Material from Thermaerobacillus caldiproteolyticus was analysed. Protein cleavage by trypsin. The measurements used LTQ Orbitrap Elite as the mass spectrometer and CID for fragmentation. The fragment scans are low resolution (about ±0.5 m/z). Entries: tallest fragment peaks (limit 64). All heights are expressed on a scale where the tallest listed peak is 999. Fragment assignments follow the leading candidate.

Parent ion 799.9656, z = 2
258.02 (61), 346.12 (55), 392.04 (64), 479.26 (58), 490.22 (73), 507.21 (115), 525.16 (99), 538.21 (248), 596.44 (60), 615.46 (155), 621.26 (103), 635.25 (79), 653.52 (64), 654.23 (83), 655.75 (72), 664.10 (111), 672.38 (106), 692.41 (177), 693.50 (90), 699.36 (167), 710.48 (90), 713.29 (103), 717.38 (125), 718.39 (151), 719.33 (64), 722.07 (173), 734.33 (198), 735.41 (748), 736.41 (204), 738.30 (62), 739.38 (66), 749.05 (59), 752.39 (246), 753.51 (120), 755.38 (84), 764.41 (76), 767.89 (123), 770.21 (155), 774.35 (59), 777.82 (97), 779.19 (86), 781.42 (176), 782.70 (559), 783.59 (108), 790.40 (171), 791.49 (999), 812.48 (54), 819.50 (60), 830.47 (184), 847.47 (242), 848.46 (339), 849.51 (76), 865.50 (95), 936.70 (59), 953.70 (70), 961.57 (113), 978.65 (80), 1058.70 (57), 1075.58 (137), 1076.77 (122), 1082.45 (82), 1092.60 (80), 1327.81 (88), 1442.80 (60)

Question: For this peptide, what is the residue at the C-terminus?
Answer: Arginine, R.

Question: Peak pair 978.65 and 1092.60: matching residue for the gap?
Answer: A gap of 113.95 fits asparagine (N), residue mass 114.04.

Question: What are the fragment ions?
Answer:
752.39,y_6
865.50,y_7 +L
978.65,y_8 +L
1092.60,y_9 +N
615.46,y_10^2 +H
672.38,y_11^2 +N
1442.80,y_12 +V
722.07,y_12^2
507.21,b_5
621.26,b_6 +N
734.33,b_7 +L
847.47,b_8 +L
1327.81,b_12
525.16,y_4-17
735.41,y_6-17
848.46,y_7-17
961.57,y_8-17
1075.58,y_9-17
490.22,b_5-17
717.38,b_7-17
830.47,b_8-17
479.26,a_5
819.50,a_8
736.41,y_6-17 M+1
753.51,y_6 M+1
849.51,y_7-17 M+1

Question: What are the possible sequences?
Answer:
  VGVNHNLLPINRPR, 0.99